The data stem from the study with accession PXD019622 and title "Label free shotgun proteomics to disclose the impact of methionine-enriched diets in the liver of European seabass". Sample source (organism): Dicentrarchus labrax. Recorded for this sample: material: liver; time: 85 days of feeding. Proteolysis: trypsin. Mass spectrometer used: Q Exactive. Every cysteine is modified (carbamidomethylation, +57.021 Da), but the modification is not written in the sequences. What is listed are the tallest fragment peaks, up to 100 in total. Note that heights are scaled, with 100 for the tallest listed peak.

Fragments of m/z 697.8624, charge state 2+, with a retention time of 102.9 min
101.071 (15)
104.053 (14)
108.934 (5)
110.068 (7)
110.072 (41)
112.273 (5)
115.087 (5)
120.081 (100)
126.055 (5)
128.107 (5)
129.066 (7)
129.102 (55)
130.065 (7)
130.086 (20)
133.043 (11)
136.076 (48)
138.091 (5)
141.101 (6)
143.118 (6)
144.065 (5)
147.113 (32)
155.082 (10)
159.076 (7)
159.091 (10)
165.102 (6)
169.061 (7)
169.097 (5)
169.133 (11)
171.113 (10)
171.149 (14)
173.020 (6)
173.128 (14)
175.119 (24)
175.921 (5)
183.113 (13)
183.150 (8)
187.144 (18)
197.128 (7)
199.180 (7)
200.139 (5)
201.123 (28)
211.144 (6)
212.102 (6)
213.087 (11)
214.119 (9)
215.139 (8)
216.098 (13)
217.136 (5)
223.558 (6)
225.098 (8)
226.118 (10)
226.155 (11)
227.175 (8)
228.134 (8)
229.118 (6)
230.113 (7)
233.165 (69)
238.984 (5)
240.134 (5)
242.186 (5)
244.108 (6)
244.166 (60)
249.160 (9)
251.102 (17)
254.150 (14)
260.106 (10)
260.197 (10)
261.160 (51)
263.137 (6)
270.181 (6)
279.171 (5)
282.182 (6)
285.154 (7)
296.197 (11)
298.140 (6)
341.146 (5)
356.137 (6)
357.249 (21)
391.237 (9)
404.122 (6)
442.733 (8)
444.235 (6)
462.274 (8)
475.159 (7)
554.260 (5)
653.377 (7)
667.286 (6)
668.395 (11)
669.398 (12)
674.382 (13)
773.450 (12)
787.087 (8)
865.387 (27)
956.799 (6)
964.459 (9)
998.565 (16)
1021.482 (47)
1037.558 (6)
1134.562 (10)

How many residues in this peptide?
12 amino acid residues.

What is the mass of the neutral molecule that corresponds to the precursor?
Neutral mass: 1393.710 Da; formula: (m/z − 1.00728) × 2.

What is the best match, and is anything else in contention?
FLIGVCDQAMLK (0.99)

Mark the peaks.
y1 at 147.113 | y2 at 260.197 | y3 at 391.237 | y4 at 462.274 | y7 at 865.387 | y8 at 964.459 | y9 at 1021.482 | y10 at 1134.562 | b2 at 261.160 | y1-H2O at 129.102 | y1-NH3 at 130.086 | y2-H2O at 242.186 | a2 at 233.165 | int(IGV) at 270.181 | int(CDQ) at 404.122 | int(CDQA) at 475.159 | Imm-Q at 101.071 | Imm-M at 104.053 | Imm-F at 120.081 | Imm-C(cam) at 133.043

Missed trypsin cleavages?
Missed sites: 0.